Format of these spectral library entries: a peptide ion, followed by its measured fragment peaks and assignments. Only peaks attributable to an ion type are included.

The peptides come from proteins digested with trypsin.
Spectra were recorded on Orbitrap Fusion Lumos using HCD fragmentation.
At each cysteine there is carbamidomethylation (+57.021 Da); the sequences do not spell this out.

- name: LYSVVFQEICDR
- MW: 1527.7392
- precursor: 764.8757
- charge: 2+
967.4265 100 = y7
1066.4938 75 = y8
1252.5947 57 = y10
249.1588 44 = a2
346.1748 34 = b3-H2O
820.3587 31 = y6
136.0751 29 = imm. Y
277.1539 20 = b2
445.2430 17 = b4-H2O
692.3000 17 = y5
364.1851 17 = b3
175.1181 16 = y1
563.2581 15 = y4
450.1751 13 = y3
1165.5643 11 = y9
286.1754 7 = internal SVV
159.1123 7 = internal SV-CO
187.1072 6 = internal SV
251.1021 6 = internal YS
463.2545 5 = b4
268.1649 5 = internal SVV-H2O
803.3294 5 = y6-NH3
1415.6558 5 = y11
435.2582 4 = a4
433.1465 4 = y3-NH3
END
Estimated probability: 99%

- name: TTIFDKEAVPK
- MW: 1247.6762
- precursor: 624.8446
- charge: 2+
244.1652 100 = y2
933.5020 45 = y8
129.1021 34 = y1-H2O
1005.5206 30 = b9
1046.5852 25 = y9
298.1757 24 = b3-H2O
523.7969 23 = y9++
203.1023 21 = b2
906.4547 21 = b8
226.1546 19 = y2-H2O
786.4330 17 = y7
175.1074 16 = a2
574.3210 14 = y10++
147.1124 13 = y1
543.2758 11 = b10-NH3++
130.0860 11 = y1-NH3
428.2501 10 = internal KEAV
671.4074 10 = y6
467.2551 9 = y8++
185.0919 9 = b2-H2O
835.4171 7 = b7
987.5092 6 = b9-H2O
316.1865 6 = b3
817.4105 6 = b7-H2O
615.8351 6 = precursor-H2O++
977.5240 5 = a9
706.3818 5 = b6
414.2698 5 = y4
END
Estimated probability: 99%

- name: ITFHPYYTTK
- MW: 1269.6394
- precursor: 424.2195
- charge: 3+
772.3861 100 = y6
129.1020 40 = y1-H2O
120.0805 25 = imm. F
147.1125 24 = y1
455.2260 23 = y7++
130.0860 16 = y1-NH3
579.2841 15 = y9++
675.3337 13 = y5
136.0754 13 = imm. Y
512.2704 13 = y4
349.2075 12 = y3
909.4448 11 = y7
215.1385 10 = b2
187.1437 10 = a2
END
Estimated probability: 99%

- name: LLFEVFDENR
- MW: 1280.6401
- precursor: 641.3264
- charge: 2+
1055.4763 100 = y8
199.1798 70 = a2
680.2986 69 = y5
779.3660 60 = y6
908.4093 56 = y7
120.0803 41 = imm. F
227.1746 32 = b2
277.1175 24 = internal FE
233.1644 18 = internal LF-CO
418.2031 18 = y3
533.2301 12 = y4
249.1221 12 = internal FE-CO
890.3983 11 = y7-H2O
289.1606 11 = y2
261.1579 10 = internal LF
1168.5596 10 = y9
376.1848 9 = internal FEV
175.1183 7 = y1
END
Estimated probability: 99%